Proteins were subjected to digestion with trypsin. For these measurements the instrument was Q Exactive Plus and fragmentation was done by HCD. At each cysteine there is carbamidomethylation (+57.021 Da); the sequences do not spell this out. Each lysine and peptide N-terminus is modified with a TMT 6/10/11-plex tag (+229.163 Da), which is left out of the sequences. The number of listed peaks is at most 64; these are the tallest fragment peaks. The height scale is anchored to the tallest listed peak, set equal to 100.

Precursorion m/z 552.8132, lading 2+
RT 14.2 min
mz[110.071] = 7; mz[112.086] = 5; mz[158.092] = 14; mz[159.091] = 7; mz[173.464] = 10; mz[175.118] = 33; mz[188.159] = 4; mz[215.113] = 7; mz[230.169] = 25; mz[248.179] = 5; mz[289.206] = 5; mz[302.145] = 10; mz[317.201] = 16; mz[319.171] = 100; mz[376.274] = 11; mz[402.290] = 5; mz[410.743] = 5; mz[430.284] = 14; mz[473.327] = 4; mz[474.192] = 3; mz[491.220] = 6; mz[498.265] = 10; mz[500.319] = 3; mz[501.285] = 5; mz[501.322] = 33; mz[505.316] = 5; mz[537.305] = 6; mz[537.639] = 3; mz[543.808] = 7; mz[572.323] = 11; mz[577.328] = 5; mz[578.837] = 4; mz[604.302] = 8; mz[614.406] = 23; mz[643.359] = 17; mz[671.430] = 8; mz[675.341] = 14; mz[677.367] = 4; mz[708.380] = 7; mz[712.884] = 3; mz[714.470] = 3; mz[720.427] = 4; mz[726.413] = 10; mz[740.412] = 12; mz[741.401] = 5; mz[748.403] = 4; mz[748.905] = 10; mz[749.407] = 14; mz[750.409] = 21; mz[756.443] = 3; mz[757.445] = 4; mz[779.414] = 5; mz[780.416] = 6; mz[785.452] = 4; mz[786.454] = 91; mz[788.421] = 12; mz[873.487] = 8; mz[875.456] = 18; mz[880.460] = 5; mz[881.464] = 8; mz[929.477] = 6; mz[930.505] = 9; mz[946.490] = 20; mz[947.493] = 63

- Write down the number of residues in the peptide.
  Length: 9 residues.

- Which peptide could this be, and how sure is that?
  SLAIGDSGR, probability 0.99

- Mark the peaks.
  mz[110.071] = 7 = n/a; mz[112.086] = 5 = immonium R-NH3; mz[158.092] = 14 = y1-NH3; mz[159.091] = 7 = n/a; mz[173.464] = 10 = n/a; mz[175.118] = 33 = y1; mz[188.159] = 4 = n/a; mz[215.113] = 7 = y2-NH3; mz[230.169] = 25 = whole tag; mz[248.179] = 5 = n/a; mz[289.206] = 5 = a1; mz[302.145] = 10 = y3-NH3; mz[317.201] = 16 = b1; mz[319.171] = 100 = y3; mz[376.274] = 11 = n/a; mz[402.290] = 5 = a2; mz[410.743] = 5 = n/a; mz[430.284] = 14 = b2; mz[473.327] = 4 = a3; mz[474.192] = 3 = y5-NH3; mz[491.220] = 6 = y5; mz[498.265] = 10 = n/a; mz[500.319] = 3 = n/a; mz[501.285] = 5 = n/a; mz[501.322] = 33 = b3; mz[505.316] = 5 = n/a; mz[537.305] = 6 = n/a; mz[537.639] = 3 = n/a; mz[543.808] = 7 = prec-H2O(2+); mz[572.323] = 11 = n/a; mz[577.328] = 5 = n/a; mz[578.837] = 4 = n/a; mz[604.302] = 8 = y6; mz[614.406] = 23 = b4; mz[643.359] = 17 = n/a; mz[671.430] = 8 = b5; mz[675.341] = 14 = y7; mz[677.367] = 4 = n/a; mz[708.380] = 7 = n/a; mz[712.884] = 3 = n/a; mz[714.470] = 3 = n/a; mz[720.427] = 4 = n/a; mz[726.413] = 10 = n/a; mz[740.412] = 12 = n/a; mz[741.401] = 5 = n/a; mz[748.403] = 4 = n/a; mz[748.905] = 10 = n/a; mz[749.407] = 14 = n/a; mz[750.409] = 21 = n/a; mz[756.443] = 3 = n/a; mz[757.445] = 4 = n/a; mz[779.414] = 5 = n/a; mz[780.416] = 6 = n/a; mz[785.452] = 4 = n/a; mz[786.454] = 91 = b6; mz[788.421] = 12 = y8; mz[873.487] = 8 = b7; mz[875.456] = 18 = n/a; mz[880.460] = 5 = n/a; mz[881.464] = 8 = n/a; mz[929.477] = 6 = n/a; mz[930.505] = 9 = b8; mz[946.490] = 20 = n/a; mz[947.493] = 63 = n/a

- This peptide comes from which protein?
  Putative very-long-chain protein (CTHT_0040520, G0SA02, Chaetomium thermophilum), residues 547 to 555.